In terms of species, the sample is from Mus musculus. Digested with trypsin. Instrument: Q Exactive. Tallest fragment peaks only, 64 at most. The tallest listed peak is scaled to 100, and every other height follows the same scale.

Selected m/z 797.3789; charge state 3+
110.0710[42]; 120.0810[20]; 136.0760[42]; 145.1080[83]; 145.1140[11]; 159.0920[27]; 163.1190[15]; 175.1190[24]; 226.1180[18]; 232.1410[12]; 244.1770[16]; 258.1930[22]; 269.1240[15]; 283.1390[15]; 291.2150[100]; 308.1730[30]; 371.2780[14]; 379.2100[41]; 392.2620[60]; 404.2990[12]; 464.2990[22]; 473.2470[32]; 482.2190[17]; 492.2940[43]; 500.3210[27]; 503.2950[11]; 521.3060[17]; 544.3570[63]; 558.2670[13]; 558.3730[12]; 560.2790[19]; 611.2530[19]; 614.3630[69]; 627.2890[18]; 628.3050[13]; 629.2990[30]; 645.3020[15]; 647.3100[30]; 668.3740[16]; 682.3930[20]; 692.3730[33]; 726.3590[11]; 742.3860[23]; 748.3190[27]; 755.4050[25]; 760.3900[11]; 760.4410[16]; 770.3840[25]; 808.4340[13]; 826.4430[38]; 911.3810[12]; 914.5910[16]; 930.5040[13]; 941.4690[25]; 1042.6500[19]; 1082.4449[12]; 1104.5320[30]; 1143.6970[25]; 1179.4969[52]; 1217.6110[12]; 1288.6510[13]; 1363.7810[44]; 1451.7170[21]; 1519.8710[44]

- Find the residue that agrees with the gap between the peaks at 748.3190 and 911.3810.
  Measured gap 163.0620 versus residue mass 163.0633: a match to tyrosine (Y).

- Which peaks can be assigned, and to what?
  [(110.0710, "immonium H"), (120.0810, "immonium F"), (136.0760, "immonium Y"), (145.1080, "intact tag"), (175.1190, "y1"), (258.1930, "b1"), (269.1240, "int. PGN"), (283.1390, "int. PQG"), (371.2780, "b2"), (482.2190, "y3"), (500.3210, "b3"), (614.3630, "b4"), (748.3190, "y5"), (911.3810, "y6"), (1082.4449, "y8"), (1179.4969, "y9")]

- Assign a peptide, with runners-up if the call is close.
  (+144.10)-ILENPQGLSDPGNYHEFC(+57.02)R
Confidence: 0.99

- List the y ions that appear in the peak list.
  y1, y3, y5, y6, y8 and y9.

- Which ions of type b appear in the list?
  b1, b2, b3 and b4.